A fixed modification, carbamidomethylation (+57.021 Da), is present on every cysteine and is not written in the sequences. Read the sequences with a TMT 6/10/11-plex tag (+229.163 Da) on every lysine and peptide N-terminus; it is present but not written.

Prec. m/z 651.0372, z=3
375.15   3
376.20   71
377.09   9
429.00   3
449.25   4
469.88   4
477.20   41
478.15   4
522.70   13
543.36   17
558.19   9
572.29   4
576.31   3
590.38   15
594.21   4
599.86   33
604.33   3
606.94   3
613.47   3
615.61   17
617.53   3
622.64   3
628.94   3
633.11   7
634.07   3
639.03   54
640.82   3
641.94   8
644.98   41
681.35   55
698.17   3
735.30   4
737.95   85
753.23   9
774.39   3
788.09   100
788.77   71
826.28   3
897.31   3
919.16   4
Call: DPSYFVFLYLTK
P(correct): 90%
Could also be: n/a
Error: -0.5 ppm
Intensity explained: 68%
Cleavages seen: 6 of 11
From protein: Prolyl endopeptidase-like (Prepl, Q8C167)
Taxon: Mus musculus
Order not fixed by the main ion series: D1-V6
Assignments:
375.15   3 (none)
376.20   71 (y1)
377.09   9 (y1 iso1)
429.00   3 (none)
449.25   4 (none)
469.88   4 (b6++)
477.20   41 (y2)
478.15   4 (y2 iso1)
522.70   13 (none)
543.36   17 (b7++)
558.19   9 (none)
572.29   4 (y3-H2O)
576.31   3 (none)
590.38   15 (y3)
594.21   4 (none)
599.86   33 (b8++)
604.33   3 (none)
606.94   3 (none)
613.47   3 (none)
615.61   17 (none)
617.53   3 (none)
622.64   3 (none)
628.94   3 (none)
633.11   7 (none)
634.07   3 (none)
639.03   54 (none)
640.82   3 (none)
641.94   8 (none)
644.98   41 (precursor-H2O+++)
681.35   55 (b9++)
698.17   3 (none)
735.30   4 (y4-H2O)
737.95   85 (b10++)
753.23   9 (y4)
774.39   3 (none)
788.09   100 (b11++)
788.77   71 (none)
826.28   3 (none)
897.31   3 (none)
919.16   4 (none)

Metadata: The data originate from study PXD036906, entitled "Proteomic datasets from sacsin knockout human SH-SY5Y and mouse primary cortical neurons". Source organism: Mus musculus. The protease here was trypsin. Fragmentation | CID. Fragment tolerance: 0.5 m/z.